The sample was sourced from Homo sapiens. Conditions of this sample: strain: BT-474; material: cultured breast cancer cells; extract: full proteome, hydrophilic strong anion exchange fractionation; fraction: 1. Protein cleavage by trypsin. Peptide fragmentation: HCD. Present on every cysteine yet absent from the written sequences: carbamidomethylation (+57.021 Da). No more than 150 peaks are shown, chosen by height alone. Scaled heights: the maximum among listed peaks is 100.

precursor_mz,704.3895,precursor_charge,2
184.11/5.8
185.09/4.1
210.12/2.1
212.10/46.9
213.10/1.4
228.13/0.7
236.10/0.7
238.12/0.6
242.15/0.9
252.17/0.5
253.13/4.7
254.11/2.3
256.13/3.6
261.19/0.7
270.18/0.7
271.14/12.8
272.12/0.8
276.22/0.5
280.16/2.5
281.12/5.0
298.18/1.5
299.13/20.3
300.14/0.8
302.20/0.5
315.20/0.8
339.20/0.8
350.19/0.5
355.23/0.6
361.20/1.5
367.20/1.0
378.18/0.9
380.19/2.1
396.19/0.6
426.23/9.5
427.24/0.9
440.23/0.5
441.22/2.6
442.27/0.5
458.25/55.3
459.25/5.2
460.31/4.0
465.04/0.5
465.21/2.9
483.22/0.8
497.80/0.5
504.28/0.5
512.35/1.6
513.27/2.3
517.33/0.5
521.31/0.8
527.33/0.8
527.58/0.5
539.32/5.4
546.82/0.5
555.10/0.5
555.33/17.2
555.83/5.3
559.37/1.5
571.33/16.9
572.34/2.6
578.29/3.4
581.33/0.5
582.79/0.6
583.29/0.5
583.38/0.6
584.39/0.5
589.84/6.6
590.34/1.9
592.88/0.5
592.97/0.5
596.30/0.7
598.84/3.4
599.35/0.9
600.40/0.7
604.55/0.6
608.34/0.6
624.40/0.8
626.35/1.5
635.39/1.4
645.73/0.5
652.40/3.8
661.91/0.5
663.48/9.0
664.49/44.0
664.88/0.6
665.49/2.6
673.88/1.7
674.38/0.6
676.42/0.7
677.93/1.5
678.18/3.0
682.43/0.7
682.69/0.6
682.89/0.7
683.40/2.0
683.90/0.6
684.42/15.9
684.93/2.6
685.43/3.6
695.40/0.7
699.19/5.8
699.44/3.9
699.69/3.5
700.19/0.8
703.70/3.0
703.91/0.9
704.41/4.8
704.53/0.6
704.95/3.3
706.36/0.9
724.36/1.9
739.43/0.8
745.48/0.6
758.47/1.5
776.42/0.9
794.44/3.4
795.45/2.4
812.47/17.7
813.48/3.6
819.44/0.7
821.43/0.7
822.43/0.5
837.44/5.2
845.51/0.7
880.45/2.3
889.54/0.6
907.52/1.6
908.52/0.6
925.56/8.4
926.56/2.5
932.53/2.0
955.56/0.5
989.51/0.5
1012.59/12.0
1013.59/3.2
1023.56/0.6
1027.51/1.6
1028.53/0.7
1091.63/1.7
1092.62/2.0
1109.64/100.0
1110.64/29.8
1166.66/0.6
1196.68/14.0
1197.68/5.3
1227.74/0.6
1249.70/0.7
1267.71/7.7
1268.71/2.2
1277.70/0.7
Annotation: 184.11 [a2], 185.09 [internal SP], 212.10 [b2], 213.10 [b2 iso1], 238.12 [internal ASP-H2O], 242.15 [internal LQ], 254.11 [internal SPS-H2O], 256.13 [internal ASP], 271.14 [a3], 272.12 [internal SPS], 280.16 [internal PSL-H2O], 281.12 [b3-H2O], 298.18 [internal PSL], 299.13 [b3], 300.14 [b3 iso1], 355.23 [internal LQL], 361.20 [y2], 378.18 [b4-H2O], 396.19 [b4], 426.23 [internal PSLQ], 427.24 [internal PSLQ iso1], 441.22 [y3-NH3], 458.25 [y3], 459.25 [y3 iso1], 465.21 [b5-H2O], 483.22 [b5], 497.80 [y8-H2O^2], 539.32 [internal PSLQL], 555.33 [y9^2], 555.83 [y9^2 iso1], 571.33 [y4], 572.34 [y4 iso1], 578.29 [b6-H2O], 589.84 [y10-H2O^2], 590.34 [y10-H2O^2 iso1], 596.30 [b6], 598.84 [y10^2], 599.35 [y10^2 iso1], 652.40 [internal PSLQLL], 684.42 [y5], 724.36 [b7], 812.47 [y6], 813.48 [y6 iso1], 837.44 [b8], 925.56 [y7], 926.56 [y7 iso1], 1012.59 [y8], 1013.59 [y8 iso1], 1091.63 [y9-H2O], 1092.62 [y9-NH3], 1109.64 [y9], 1110.64 [y9 iso1], 1196.68 [y10], 1197.68 [y10 iso1], 1249.70 [y11-H2O], 1267.71 [y11], 1268.71 [y11 iso1]
Best hit: [Carbamyl]-PASPSLQLLPWR
P(correct): 99%
Competing matches: nothing close
Mods: carbamylation on the N-terminus; Molecular formula: C65H102N18O17; Calculated mass: 1406.7670 Da; Precursor error: -1.8 ppm; Protein: RelA-associated inhibitor (PPP1R13L, Q8WUF5); Protein positions: 278-289; Organism: Homo sapiens